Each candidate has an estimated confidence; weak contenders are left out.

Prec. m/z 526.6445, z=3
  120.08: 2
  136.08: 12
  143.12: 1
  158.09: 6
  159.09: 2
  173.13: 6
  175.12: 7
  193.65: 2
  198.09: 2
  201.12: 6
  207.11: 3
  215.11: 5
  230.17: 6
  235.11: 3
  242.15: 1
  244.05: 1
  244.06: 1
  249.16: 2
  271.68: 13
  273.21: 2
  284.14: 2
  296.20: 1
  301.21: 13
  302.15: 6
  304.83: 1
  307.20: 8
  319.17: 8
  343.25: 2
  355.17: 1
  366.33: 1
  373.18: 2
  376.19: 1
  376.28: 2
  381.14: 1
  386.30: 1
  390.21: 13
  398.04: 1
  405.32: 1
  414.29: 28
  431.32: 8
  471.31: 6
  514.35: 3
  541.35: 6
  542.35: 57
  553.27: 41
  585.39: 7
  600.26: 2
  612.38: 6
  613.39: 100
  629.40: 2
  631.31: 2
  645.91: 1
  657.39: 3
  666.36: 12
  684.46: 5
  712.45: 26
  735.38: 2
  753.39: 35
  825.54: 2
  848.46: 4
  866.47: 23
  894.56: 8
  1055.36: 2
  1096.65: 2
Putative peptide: (+229.16)-AIQAVLSLYASGR
How sure: 99%
Chemical formula: C68[13C]4H121N18[15N]O20; Theoretical neutral mass: 1576.9140 Da; Precursor mass error: -1.5 ppm; Explained intensity: 84%; Bonds covered: 11 of 12; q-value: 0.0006; Observed mass: 1576.912 Da; Order not shown by the fragments: S11-G12
Peak labels:
mz,ion
136.08,immonium Y
158.09,y1-NH3
173.13,internal LS-CO
175.12,y1
201.12,internal LS
207.11,internal YA-CO
215.11,y2-NH3
230.17,cleaved tag
235.11,internal YA
242.15,internal IQ
273.21,a1
301.21,b1
302.15,y3-NH3
319.17,y3
373.18,y4-NH3
386.30,a2
390.21,y4
414.29,b2
514.35,a3
542.35,b3
553.27,y5
585.39,a4
613.39,b4
666.36,y6
684.46,a5
712.45,b5
735.38,y7-H2O
753.39,y7
825.54,b6
848.46,y8-H2O
866.47,y8
894.56,b7-H2O

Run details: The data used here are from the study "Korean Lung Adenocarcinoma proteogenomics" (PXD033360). The biological source of the sample is Homo sapiens. Recorded for this sample: material: lung tissue; clinical group: never-smoker lung adenocarcinoma without EGFR or ALK alteration; extract: tryptic peptides, high-pH reversed-phase fraction, global proteome; fraction: 12. Protease: trypsin. Fragmentation: HCD; instrument: Q Exactive.